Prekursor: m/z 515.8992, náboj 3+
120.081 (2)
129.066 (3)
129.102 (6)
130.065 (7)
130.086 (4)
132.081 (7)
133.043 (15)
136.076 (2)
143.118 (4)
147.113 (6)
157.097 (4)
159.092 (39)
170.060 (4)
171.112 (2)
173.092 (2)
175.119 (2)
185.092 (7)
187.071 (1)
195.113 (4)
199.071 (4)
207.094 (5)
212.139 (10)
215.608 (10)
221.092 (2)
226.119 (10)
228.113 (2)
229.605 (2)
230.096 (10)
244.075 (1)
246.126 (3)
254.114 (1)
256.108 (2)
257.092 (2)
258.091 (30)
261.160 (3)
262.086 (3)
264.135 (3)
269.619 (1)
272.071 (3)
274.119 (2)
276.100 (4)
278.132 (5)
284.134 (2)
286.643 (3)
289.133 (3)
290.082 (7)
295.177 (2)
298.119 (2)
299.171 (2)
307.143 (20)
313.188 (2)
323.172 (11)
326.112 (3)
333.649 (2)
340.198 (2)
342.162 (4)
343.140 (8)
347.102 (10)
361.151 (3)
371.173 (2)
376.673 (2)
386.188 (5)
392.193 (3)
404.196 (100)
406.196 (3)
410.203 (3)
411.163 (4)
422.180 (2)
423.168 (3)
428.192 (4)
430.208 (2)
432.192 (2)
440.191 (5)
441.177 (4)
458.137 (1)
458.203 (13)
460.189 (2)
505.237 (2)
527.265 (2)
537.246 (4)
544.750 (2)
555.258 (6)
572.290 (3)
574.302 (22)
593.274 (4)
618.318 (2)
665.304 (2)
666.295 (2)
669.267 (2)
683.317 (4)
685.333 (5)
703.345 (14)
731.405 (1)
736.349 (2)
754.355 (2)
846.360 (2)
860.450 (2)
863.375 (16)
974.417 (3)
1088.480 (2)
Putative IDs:
1. WSSPPQC[+57.0215]EGLPC[+57.0215]K, probability 0.99
Modifications: carbamidomethylation on C7 and carbamidomethylation on C12 | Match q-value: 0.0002 | Protein: Complement factor H (CFH, P08603) | Protein positions: 920-932 | Neutral mass: 1544.676 Da
Annotated peaks:
y1	147.113
y2	307.143
y3	404.196
y5	574.302
y6	703.345
y7	863.375
y7^2	432.192
y9	1088.480
y9^2	544.750
y10^2	593.274
b2	274.119
b3	361.151
b4	458.203
b5	555.258
b6	683.317
y1-H2O	129.102
y1-NH3	130.086
y2-H2O	289.133
y3-H2O	386.188
y6-H2O	685.333
y8-NH3	974.417
b2-H2O	256.108
b3-H2O	343.140
b4-H2O	440.191
b5-H2O	537.246
b6-H2O	665.304
b6-NH3	666.295
a2	246.126
a4	430.208
a5	527.265
internal-GL-CO	143.118
internal-SP-CO	157.097
internal-GL	171.112
internal-SP	185.092
internal-EG	187.071
internal-PP	195.113
internal-PQ	226.119
internal-PC[+57.0215]-CO	230.096
internal-PC[+57.0215]	258.091
internal-C[+57.0215]E-CO	262.086
internal-C[+57.0215]E-H2O	272.071
internal-C[+57.0215]E	290.082
internal-PPQ	323.172
internal-C[+57.0215]EG	347.102
internal-LPC[+57.0215]	371.173
internal-SPPQ	410.203
internal-C[+57.0215]EGL	460.189
internal-PPQC[+57.0215]EG	669.267
immonium C(cam)	133.043
immonium W	159.092

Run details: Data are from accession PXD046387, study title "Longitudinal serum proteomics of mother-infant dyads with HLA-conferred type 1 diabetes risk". Taxon: Homo sapiens. The sample: material: serum; clinical group: HLA-conferred type 1 diabetes risk; time: time of delivery. The sample was digested using trypsin. The mass spectrometer used was Q Exactive HF, with HCD as the fragmentation method.